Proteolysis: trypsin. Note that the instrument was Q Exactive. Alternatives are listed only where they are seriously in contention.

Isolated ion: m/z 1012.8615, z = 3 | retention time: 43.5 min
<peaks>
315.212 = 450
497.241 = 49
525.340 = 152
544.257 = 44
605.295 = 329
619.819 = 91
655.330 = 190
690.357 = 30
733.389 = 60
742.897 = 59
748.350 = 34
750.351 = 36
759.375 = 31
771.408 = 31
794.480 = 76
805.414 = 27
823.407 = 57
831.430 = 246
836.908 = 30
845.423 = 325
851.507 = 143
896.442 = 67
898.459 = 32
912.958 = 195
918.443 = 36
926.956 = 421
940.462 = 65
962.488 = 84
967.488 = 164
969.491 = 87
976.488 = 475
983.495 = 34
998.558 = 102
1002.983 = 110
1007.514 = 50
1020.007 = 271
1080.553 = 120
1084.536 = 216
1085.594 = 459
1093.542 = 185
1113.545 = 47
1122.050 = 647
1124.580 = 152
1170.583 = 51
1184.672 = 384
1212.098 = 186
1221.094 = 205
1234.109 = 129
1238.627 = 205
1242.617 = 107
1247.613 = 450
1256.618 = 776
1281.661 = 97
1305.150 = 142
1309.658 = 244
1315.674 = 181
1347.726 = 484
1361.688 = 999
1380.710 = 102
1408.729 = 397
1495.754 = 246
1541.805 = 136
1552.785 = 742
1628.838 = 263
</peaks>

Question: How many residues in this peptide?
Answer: Number of residues: 29.

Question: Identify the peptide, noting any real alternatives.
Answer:
1) ASFRDIYSALNAVSGHYVSFGPTAPIPAK (99%)

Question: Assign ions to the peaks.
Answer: 497.241 [b9-H2O²⁺], 525.340 [y5], 619.819 [b11²⁺], 655.330 [b12²⁺], 690.357 [b6], 742.897 [y14²⁺], 771.408 [y15²⁺], 794.480 [y8], 836.908 [b16-NH3²⁺], 845.423 [b16²⁺], 851.507 [y9], 918.443 [b17-NH3²⁺], 926.956 [b17²⁺], 940.462 [b8], 967.488 [b18-H2O²⁺], 976.488 [b18²⁺], 998.558 [y10], 1020.007 [b19²⁺], 1084.536 [b20-H2O²⁺], 1085.594 [y11], 1093.542 [b20²⁺], 1113.545 [b21-NH3²⁺], 1122.050 [b21²⁺], 1124.580 [b10], 1170.583 [b22²⁺], 1184.672 [y12], 1212.098 [b23-H2O²⁺], 1221.094 [b23²⁺], 1238.627 [b11], 1247.613 [b24-H2O²⁺], 1256.618 [b24²⁺], 1281.661 [a12], 1305.150 [b25²⁺], 1309.658 [b12], 1347.726 [y13], 1361.688 [b26²⁺], 1408.729 [b13], 1495.754 [b14], 1541.805 [y15], 1552.785 [b15], 1628.838 [y16]

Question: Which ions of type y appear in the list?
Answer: y5, y8, y9, y10, y11, y12, y13, y14, y15 and y16.

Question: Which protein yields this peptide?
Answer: Photosystem II repair protein PSB27-H1, chloroplastic (PSB27-1, Q9LR64), residues 126 to 154 (other genes whose proteins hold it: 2).

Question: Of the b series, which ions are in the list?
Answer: b6, b8, b10, b11, b12, b13, b14, b15, b16, b17, b18, b19, b20, b21, b22, b23, b24, b25 and b26.